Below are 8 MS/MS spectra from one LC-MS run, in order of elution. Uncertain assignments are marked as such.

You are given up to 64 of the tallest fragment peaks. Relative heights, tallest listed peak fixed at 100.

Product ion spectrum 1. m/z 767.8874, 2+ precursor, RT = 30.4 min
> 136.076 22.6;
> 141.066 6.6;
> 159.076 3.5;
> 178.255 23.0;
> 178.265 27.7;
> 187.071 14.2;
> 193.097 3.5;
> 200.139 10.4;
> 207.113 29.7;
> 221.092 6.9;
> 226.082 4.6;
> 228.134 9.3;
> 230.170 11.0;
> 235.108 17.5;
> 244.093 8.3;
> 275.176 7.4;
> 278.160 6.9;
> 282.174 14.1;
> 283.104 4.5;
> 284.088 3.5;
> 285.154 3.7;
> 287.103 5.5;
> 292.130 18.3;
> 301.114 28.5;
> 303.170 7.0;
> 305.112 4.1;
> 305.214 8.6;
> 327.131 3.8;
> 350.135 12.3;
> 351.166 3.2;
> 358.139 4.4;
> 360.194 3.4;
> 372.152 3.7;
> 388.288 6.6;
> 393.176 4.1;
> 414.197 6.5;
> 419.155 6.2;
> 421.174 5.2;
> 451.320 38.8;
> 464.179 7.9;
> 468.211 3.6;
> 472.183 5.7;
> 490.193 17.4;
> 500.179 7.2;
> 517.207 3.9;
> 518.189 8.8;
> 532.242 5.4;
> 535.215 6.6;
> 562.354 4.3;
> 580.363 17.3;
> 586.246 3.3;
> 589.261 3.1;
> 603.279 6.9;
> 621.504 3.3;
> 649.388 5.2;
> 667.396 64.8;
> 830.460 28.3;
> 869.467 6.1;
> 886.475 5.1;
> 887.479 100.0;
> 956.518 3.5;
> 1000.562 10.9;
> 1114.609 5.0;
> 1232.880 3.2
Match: AYGENIGYSEK[TMTpro], confident
Bond coverage: 9 of 10
From protein: Sodium/potassium-transporting ATPase subunit beta-1 (Atp1b1, P14094)
Order not fixed by the main ion series: A1-Y2
Ion assignments: 136.076 (immonium Y) | 159.076 (int GE-CO) | 187.071 (int GE) | 193.097 (int YG-CO) | 200.139 (int NI-CO) | 207.113 (a2) | 221.092 (int YG) | 226.082 (int EN-H2O) | 228.134 (int NI) | 235.108 (b2) | 244.093 (int EN) | 283.104 (int GEN-H2O) | 285.154 (int NIG) | 292.130 (b3) | 301.114 (int GEN) | 305.214 (intact tag) | 350.135 (int YGE) | 393.176 (a4) | 414.197 (int GENI) | 421.174 (b4) | 451.320 (y1) | 464.179 (int YGEN) | 517.207 (b5-H2O) | 518.189 (b5-NH3) | 535.215 (b5) | 562.354 (y2-H2O) | 580.363 (y2) | 649.388 (y3-H2O) | 667.396 (y3) | 830.460 (y4) | 869.467 (y5-H2O) | 887.479 (y5) | 1000.562 (y6) | 1114.609 (y7)

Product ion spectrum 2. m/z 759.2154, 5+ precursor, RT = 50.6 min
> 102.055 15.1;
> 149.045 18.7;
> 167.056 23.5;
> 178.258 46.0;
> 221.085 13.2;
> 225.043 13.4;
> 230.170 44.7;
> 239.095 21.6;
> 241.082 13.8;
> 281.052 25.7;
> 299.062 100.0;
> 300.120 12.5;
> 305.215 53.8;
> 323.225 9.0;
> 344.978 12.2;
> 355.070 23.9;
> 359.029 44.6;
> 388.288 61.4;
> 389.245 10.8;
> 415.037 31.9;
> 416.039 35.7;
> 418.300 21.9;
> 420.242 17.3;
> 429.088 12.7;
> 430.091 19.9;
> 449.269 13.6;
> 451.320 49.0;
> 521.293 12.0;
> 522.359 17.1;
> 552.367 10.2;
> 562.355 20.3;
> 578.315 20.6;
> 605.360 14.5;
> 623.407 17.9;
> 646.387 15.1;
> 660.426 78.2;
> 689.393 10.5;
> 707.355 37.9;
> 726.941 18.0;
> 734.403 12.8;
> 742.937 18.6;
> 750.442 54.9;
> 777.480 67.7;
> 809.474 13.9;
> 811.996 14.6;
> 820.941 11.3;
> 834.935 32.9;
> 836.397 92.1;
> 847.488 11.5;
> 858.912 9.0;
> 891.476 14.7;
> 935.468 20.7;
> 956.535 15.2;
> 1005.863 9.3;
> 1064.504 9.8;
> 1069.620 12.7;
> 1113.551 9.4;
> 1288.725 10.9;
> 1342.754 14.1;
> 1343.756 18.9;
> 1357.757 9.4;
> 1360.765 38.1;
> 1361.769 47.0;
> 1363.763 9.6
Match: [TMTpro]-DTGEEVEDGK[TMTpro]IEEEGLNEK[TMTpro]PGTAK[TMTpro] via the M+1 peak, confident
Bond coverage: 16 of 23
From protein: High mobility group nucleosome-binding domain-containing protein 5 (Hmgn5, Q9JL35)
Order not fixed by the main ion series: D8-K10, N17-K19, P20-G21
Ion assignments: 102.055 (immonium E) | 305.215 (intact tag) | 389.245 (y5 2+) | 420.242 (b1) | 451.320 (y1) | 521.293 (b2) | 522.359 (y2) | 578.315 (b3) | 605.360 (int DGK[TMTpro]) | 623.407 (y3) | 707.355 (b4) | 726.941 (y8 2+) | 734.403 (int EDGK[TMTpro]) | 777.480 (y5) | 811.996 (y10 2+) | 834.935 (b10 2+) | 836.397 (b5) | 891.476 (b11 2+) | 935.468 (b6) | 1064.504 (b7) | 1113.551 (b15 2+)

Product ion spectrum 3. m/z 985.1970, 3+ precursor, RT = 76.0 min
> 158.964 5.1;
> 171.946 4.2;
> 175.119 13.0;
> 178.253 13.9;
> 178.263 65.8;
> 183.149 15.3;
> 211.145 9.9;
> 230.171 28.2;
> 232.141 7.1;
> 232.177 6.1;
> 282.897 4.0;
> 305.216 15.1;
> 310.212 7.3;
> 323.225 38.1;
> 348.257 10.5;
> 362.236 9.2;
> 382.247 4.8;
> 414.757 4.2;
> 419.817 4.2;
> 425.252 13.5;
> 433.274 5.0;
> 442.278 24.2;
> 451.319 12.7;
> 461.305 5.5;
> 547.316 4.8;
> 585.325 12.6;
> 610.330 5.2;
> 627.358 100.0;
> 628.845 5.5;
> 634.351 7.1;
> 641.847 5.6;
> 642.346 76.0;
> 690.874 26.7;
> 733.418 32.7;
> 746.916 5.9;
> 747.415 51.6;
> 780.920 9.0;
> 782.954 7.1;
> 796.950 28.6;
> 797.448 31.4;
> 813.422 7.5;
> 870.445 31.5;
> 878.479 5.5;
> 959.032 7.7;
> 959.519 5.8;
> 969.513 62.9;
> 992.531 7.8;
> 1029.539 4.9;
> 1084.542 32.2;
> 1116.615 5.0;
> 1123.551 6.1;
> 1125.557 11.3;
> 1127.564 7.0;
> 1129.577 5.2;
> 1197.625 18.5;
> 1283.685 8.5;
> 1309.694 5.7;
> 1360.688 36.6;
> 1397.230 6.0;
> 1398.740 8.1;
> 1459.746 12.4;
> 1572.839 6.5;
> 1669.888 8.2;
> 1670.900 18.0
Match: [TMTpro]-MK[TMTpro]M[Oxidation]HFC[Carbamidomethyl]IPVSQQRPDALGGR via the M+1 peak, unlikely; or [TMTpro]-M[Oxidation]K[TMTpro]MHFC[Carbamidomethyl]IPVSQQRPDALGGR via the M+1 peak, unlikely
Ion assignments, assuming the first: 175.119 (y1) | 232.141 (y2) | 305.216 (intact tag) | 310.212 (int IPV) | 641.847 (b5-NH3 2+) | 642.346 (y12 2+) | 690.874 (y13 2+) | 747.415 (y14 2+) | 969.513 (y9) | 992.531 (b11 2+) | 1283.685 (y12) | 1459.746 (b6) | 1572.839 (b7) | 1669.888 (b8) | 1670.900 (b8 13C)

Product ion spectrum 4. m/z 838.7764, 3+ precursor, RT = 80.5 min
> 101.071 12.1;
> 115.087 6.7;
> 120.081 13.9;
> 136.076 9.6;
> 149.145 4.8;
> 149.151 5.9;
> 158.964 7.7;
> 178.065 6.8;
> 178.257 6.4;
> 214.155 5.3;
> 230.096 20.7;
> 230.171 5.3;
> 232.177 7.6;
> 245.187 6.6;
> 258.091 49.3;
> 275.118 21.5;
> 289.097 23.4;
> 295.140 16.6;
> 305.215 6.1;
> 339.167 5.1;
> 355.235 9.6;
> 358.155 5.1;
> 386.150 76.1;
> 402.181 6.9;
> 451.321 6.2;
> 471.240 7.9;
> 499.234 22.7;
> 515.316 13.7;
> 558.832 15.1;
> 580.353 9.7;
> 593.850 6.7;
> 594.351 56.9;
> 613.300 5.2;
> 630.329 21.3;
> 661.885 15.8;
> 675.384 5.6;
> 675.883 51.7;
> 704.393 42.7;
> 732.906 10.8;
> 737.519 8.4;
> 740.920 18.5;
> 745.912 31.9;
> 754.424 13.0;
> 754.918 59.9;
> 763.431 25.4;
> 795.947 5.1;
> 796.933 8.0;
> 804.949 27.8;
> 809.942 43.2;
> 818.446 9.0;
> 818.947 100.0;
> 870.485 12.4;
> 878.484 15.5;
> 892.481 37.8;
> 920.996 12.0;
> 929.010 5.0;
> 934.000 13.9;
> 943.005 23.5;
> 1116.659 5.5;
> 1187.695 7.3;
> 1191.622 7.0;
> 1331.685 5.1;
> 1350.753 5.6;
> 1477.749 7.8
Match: [TMTpro]-K[TMTpro]YESAYGTQFTPC[Carbamidomethyl]QLL, confident
Bond coverage: 11 of 15
From protein: Trifunctional enzyme subunit alpha, mitochondrial (Hadha, Q8BMS1)
Order not fixed by the main ion series: Y2-E3, P12-Q14
Ion assignments: 101.071 (immonium Q) | 120.081 (immonium F) | 136.076 (immonium Y) | 230.096 (int PC[Carbamidomethyl]-CO) | 245.187 (y2) | 258.091 (int PC[Carbamidomethyl]) | 289.097 (int C[Carbamidomethyl]Q) | 305.215 (intact tag) | 355.235 (y3-H2O) | 386.150 (int PC[Carbamidomethyl]Q) | 402.181 (int C[Carbamidomethyl]QL) | 499.234 (int PC[Carbamidomethyl]QL) | 515.316 (b3 2+) | 558.832 (b4 2+) | 594.351 (b5 2+) | 613.300 (y5-NH3) | 630.329 (y5) | 675.883 (b6 2+) | 704.393 (b7 2+) | 737.519 (b1) | 745.912 (b8-H2O 2+) | 754.918 (b8 2+) | 809.942 (b9-H2O 2+) | 818.947 (b9 2+) | 892.481 (b10 2+) | 934.000 (b11-H2O 2+) | 943.005 (b11 2+) | 1116.659 (b4) | 1187.695 (b5) | 1350.753 (b6)

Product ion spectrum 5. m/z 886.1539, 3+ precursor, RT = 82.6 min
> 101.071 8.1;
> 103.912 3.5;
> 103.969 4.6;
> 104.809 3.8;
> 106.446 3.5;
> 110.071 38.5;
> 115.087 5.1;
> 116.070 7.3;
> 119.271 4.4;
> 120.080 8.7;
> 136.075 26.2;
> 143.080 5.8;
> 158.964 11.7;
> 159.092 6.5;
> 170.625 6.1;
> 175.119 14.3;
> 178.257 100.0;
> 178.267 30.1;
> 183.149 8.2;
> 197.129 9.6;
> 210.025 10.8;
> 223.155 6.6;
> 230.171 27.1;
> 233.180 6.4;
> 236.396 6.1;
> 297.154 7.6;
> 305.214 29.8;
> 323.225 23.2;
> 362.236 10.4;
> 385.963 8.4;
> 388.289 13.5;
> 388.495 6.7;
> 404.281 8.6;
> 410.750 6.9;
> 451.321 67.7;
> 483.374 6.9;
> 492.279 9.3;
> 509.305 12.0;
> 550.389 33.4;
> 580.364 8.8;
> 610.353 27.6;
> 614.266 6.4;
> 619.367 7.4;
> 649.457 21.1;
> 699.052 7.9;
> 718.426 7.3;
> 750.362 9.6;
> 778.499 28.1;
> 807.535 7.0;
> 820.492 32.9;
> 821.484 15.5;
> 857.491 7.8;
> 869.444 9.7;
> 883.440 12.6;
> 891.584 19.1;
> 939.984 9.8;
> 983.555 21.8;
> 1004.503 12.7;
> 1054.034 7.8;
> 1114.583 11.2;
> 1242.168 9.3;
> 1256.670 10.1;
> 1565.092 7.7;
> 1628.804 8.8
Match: [TMTpro]-GFTPLYMAAQEN[Deamidated]HLEVVK[TMTpro], possible; or [TMTpro]-GFTPLYMAAQ[Deamidated]ENHLEVVK[TMTpro], unlikely
From protein: Ankyrin-1 (Ank1, Q02357)
Ion assignments, assuming the first: 101.071 (immonium Q) | 110.071 (immonium H) | 115.087 (int AA-CO) | 120.080 (immonium F) | 136.075 (immonium Y) | 143.080 (int AA) | 305.214 (intact tag) | 362.236 (b1) | 451.321 (y1) | 509.305 (b2) | 550.389 (y2) | 610.353 (b3) | 649.457 (y3) | 778.499 (y4) | 820.492 (b5) | 883.440 (b13 2+) | 891.584 (y5) | 939.984 (b14 2+) | 983.555 (b6) | 1004.503 (b15 2+) | 1054.034 (b16 2+) | 1256.670 (b9) | 1628.804 (b12)

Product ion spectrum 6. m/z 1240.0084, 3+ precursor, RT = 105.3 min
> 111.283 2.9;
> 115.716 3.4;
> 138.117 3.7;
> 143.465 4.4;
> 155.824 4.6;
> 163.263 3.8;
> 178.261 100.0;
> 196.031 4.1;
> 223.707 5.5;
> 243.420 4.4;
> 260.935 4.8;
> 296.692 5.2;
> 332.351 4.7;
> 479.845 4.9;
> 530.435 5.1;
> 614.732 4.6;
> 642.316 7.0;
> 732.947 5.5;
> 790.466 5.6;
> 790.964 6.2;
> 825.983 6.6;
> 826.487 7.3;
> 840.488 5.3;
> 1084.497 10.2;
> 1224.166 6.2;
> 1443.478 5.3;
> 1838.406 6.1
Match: [TMTpro]-GDITK[TMTpro]LEVDAIVNAANSSLLGGGGVDGC[Carbamidomethyl]IHR via the M+1 peak, possible
Ion assignments: 642.316 (y5) | 732.947 (b8 2+) | 790.466 (b9 2+) | 790.964 (b9 2+ 13C) | 825.983 (b10 2+) | 826.487 (b10 2+ 13C) | 1084.497 (y11)

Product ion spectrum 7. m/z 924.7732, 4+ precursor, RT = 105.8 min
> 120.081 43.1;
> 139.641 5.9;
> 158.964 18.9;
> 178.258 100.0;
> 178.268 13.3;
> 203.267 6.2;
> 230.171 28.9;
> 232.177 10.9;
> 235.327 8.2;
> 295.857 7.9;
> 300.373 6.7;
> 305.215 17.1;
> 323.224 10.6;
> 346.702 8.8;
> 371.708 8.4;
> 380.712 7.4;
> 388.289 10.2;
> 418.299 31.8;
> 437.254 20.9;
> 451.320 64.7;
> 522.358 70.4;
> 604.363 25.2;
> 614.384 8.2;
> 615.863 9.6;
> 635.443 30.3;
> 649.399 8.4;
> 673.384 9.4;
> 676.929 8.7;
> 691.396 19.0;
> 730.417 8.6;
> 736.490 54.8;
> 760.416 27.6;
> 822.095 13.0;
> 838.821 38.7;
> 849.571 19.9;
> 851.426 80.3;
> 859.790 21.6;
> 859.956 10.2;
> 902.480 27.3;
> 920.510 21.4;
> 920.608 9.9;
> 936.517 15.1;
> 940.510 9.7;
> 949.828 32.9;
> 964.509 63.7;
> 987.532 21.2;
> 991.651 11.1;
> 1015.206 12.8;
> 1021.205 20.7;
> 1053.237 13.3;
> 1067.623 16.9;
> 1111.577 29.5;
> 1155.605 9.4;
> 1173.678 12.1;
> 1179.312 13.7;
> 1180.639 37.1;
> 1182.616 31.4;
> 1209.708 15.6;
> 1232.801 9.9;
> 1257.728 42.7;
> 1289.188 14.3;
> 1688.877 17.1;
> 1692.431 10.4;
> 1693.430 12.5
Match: [TMTpro]-LGESC[Carbamidomethyl]IFAPANVTSEK[TMTpro]EIQAALTLAK[TMTpro], carrying a sodium ion in place of a proton (+21.982 Da) at an undetermined site, probable
From protein: 3-hydroxyacyl-CoA dehydrogenase type-2 (Hsd17b10, O08756)
Ion assignments: 120.081 (immonium F) | 305.215 (intact tag) | 418.299 (b1) | 451.320 (y1) | 522.358 (y2) | 604.363 (b3) | 635.443 (y3) | 673.384 (b4-H2O) | 691.396 (b4) | 736.490 (y4) | 838.821 (y18 3+) | 849.571 (y5) | 851.426 (b5) | 920.510 (parent-NH3 4+) | 920.608 (y6) | 936.517 (a6) | 964.509 (b6) | 991.651 (y7) | 1111.577 (b7) | 1173.678 (y16 2+) | 1182.616 (b8) | 1232.801 (y9) | 1257.728 (y18 2+) | 1289.188 (b18 2+)

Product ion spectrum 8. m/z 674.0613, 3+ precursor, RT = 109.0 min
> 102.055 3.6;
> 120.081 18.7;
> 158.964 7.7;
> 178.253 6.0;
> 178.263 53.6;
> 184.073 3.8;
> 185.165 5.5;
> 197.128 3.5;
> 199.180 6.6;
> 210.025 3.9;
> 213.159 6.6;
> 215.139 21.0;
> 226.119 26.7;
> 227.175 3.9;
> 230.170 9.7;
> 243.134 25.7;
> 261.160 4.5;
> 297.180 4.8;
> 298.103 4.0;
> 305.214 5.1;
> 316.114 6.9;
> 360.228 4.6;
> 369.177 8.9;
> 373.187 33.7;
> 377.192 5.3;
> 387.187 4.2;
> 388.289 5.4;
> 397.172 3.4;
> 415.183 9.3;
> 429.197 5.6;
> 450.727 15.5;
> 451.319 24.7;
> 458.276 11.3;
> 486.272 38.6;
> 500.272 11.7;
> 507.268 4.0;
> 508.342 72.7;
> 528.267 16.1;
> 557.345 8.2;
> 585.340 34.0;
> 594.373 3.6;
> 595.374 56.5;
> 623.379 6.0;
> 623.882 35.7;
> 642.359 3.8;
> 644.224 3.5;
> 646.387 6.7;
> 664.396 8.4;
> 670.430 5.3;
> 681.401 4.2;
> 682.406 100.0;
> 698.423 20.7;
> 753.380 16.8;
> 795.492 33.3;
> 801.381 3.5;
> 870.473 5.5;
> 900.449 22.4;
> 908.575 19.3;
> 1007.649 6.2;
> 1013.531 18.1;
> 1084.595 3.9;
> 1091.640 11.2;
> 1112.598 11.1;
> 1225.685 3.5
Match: IEEGVPQFLVLISSGK[TMTpro], confident
Bond coverage: 12 of 15
From protein: Collagen alpha-3(VI) chain (Col6a3, E9PWQ3)
Order not fixed by the main ion series: I1-E2, E3-G4, P6-Q7
Ion assignments: 102.055 (immonium E) | 120.081 (immonium F) | 185.165 (int LV-CO) | 197.128 (int VP) | 199.180 (int LI-CO) | 213.159 (int LV) | 215.139 (a2) | 226.119 (int PQ) | 227.175 (int LI) | 243.134 (b2) | 261.160 (int FL) | 298.103 (int EEG-H2O) | 305.214 (intact tag) | 316.114 (int EEG) | 360.228 (int FLV) | 373.187 (int PQF) | 415.183 (int EEGV) | 429.197 (b4) | 451.319 (y1) | 486.272 (int PQFL) | 500.272 (a5) | 508.342 (y2) | 528.267 (b5) | 585.340 (int PQFLV) | 595.374 (y3) | 664.396 (y4-H2O) | 682.406 (y4) | 698.423 (int PQFLVL) | 753.380 (b7) | 795.492 (y5) | 900.449 (b8) | 908.575 (y6) | 1007.649 (y7) | 1013.531 (b9) | 1112.598 (b10) | 1225.685 (b11)

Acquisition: Origin (species): Mus musculus. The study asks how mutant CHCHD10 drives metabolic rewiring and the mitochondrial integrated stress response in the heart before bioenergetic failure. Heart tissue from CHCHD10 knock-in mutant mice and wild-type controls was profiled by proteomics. Protease for the digest: trypsin. MS2 spectra: HCD, acquired on Orbitrap Fusion Lumos.